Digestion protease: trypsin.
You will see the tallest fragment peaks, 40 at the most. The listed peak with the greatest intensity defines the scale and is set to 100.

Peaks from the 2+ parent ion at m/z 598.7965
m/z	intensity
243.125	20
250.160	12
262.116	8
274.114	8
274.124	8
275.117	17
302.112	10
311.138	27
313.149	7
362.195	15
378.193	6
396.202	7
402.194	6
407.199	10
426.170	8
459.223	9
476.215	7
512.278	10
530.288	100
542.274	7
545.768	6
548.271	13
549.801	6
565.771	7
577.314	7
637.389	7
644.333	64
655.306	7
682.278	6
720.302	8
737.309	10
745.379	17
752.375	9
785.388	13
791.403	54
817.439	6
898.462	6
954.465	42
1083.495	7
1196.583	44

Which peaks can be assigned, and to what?
362.195 = y4; 530.288 = y6 +PA; 644.333 = y7 +N; 791.403 = y8 +F; 396.202 = y8^2; 954.465 = y9 +Y; 1083.495 = y10 +E; 512.278 = y6-H2O; 378.193 = a3; 1196.583 = p; 262.116 = internal FN; 311.138 = internal YF; 313.149 = internal PAGS

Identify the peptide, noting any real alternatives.
1) LEYFNPAGSAK (confident)

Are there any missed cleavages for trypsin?
It has none.

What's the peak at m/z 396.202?
That's y8^2 at m/z 396.202, in other words the last 8 residues (FNPAGSAK), charge 2+.

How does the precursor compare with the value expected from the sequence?
The theoretical m/z is 598.8009, which gives an error of -7.4 ppm.

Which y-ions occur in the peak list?
y4, y6, y7, y8, y9 and y10.